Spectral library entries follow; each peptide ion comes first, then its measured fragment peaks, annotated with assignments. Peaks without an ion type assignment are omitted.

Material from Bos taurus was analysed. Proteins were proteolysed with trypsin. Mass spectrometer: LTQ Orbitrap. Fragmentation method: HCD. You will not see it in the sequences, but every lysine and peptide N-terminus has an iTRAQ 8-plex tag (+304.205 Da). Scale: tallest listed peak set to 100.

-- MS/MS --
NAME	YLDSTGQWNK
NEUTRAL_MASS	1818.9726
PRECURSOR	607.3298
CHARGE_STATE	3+
136.076; 26% immonium Y
159.092; 100% immonium W
186.087; 10% internal GQ
229.118; 9% internal LD
305.210; 36% cleaved tag
367.708; 17% y3-NH3²⁺
440.280; 11% a1
451.315; 91% y1
468.273; 85% b1
548.331; 13% y2-NH3
565.356; 85% y2
581.357; 37% b2
696.383; 72% b3
734.409; 7% y3-NH3
751.438; 44% y3
765.406; 22% b4-H2O
783.415; 24% b4
866.453; 12% b5-H2O
884.461; 15% b5
923.471; 8% b6-H2O
941.486; 21% b6
1041.544; 14% a7
1069.542; 48% b7
Match probability: 99%

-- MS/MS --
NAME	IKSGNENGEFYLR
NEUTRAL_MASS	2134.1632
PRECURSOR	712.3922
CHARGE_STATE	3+
136.076; 29% immonium Y
175.119; 77% y1
271.176; 14% y2-NH3
418.297; 74% b1
425.799; 21% b2²⁺
554.847; 21% b5²⁺
598.335; 43% y4
619.371; 18% b6²⁺
706.724; 24% parent-NH3³⁺
769.424; 40% b9²⁺
784.400; 64% y6
842.959; 15% b10²⁺
859.444; 18% y12²⁺
859.940; 28% y12²⁺ M+1
898.442; 23% y7
899.438; 24% y7 M+1
915.984; 57% b11-NH3²⁺
916.481; 100% b11-NH3²⁺ M+1
1198.544; 19% y10
Match probability: 99%

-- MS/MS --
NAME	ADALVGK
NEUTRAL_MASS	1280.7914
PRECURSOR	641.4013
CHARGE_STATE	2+
305.211; 32% cleaved tag
376.247; 79% b1
451.316; 28% y1
491.274; 100% b2
508.333; 31% y2
562.313; 16% b3
607.408; 10% y3
675.389; 14% b4
720.490; 12% y4
791.529; 55% y5
906.570; 10% y6
Match probability: 99%